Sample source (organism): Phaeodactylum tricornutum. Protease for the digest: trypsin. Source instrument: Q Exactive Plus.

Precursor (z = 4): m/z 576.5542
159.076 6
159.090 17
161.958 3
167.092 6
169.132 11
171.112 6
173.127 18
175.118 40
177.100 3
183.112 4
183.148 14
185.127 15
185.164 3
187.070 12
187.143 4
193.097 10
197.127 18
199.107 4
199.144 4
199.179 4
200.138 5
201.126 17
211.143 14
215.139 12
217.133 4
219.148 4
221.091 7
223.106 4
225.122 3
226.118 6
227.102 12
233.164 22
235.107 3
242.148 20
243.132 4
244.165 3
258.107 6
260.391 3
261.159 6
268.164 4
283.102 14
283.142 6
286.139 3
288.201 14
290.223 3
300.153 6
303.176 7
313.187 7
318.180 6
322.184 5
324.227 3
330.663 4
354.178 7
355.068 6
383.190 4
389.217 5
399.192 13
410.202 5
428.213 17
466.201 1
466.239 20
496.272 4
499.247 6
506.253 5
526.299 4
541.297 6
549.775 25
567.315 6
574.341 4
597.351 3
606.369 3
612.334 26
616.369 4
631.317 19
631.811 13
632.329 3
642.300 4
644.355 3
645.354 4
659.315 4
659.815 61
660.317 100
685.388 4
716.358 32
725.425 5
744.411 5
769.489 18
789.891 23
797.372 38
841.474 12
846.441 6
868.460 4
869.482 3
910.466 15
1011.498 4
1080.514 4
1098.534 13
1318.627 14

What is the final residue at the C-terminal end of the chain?
Residue: arginine (R).

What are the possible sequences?
LADALGAIFLGYSTLHH[+57.0215]YQR - 0.90

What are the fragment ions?
159.076 (internal-AD-CO) | 171.112 (internal-LG) | 175.118 (y1+) | 185.127 (b2+) | 187.070 (internal-AD) | 187.143 (internal-TL-CO) | 193.097 (internal-GY-CO) | 197.127 (internal-TL-H2O) | 215.139 (internal-TL) | 221.091 (internal-GY) | 233.164 (internal-IF-CO) | 242.148 (internal-ALG) | 258.107 (internal-ADA) | 261.159 (internal-IF) | 300.153 (b3+) | 303.176 (y2+) | 313.187 (internal-ALGA) | 318.180 (internal-FLG) | 330.663 (y4++) | 389.217 (internal-GAIF) | 399.192 (y5++) | 466.239 (y3+) | 506.253 (y7++) | 541.297 (b6+) | 549.775 (y8++) | 612.334 (b7+) | 659.815 (y10++) | 660.317 (y4+) | 716.358 (y11++) | 725.425 (b8+) | 789.891 (y12++) | 797.372 (y5+) | 846.441 (y13++) | 910.466 (y6+) | 1011.498 (y7+) | 1080.514 (y8-H2O+) | 1098.534 (y8+) | 1318.627 (y10+)

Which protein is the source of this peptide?
Acyl-coenzyme A dehydrogenase (PHATRDRAFT_11014, B7FTR6), residues 566 to 585.

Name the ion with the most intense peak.
Ion y4+ is the peak at m/z 660.317: the last 4 residues (HYQR), charge 1+.

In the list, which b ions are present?
b2, b3, b6, b7 and b8.

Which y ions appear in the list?
y1, y2, y3, y4, y5, y6, y7, y8, y10, y11, y12 and y13.